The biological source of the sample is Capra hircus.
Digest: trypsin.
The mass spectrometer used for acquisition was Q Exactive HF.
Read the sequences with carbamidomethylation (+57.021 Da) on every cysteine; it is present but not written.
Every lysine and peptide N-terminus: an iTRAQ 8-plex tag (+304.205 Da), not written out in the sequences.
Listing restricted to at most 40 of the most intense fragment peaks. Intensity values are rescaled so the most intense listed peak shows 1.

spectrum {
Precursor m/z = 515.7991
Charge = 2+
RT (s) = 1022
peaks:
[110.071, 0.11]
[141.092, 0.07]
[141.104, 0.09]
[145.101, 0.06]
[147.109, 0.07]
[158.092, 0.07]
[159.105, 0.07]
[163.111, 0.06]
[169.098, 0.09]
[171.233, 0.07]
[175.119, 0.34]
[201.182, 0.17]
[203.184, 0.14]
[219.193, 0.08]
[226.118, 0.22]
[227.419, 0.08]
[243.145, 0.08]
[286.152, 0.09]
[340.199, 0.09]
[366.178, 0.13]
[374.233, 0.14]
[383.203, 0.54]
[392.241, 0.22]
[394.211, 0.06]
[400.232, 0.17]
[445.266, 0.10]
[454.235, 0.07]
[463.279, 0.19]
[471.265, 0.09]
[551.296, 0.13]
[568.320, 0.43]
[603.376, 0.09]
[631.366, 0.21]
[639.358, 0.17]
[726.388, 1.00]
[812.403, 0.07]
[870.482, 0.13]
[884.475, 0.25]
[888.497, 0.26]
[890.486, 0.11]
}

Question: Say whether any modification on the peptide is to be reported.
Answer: No modification to report.

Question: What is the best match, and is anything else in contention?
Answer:
1. SAPAPQR	99%

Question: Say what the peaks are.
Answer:
mz,ion
383.203,y3-NH3
568.320,y5
175.119,y1
392.241,b1
226.118,internal PQ
631.366,b4
463.279,b2
400.232,y3
639.358,y6
551.296,y5-NH3
445.266,b2-H2O
286.152,y2-NH3
603.376,a4
471.265,y4
169.098,internal AP
454.235,y4-NH3
158.092,y1-NH3

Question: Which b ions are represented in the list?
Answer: b1, b2 and b4.

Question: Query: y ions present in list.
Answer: y1, y3, y4, y5 and y6.

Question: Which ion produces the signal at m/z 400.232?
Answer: m/z 400.232 is y3: the last 3 residues (PQR), charge 1+.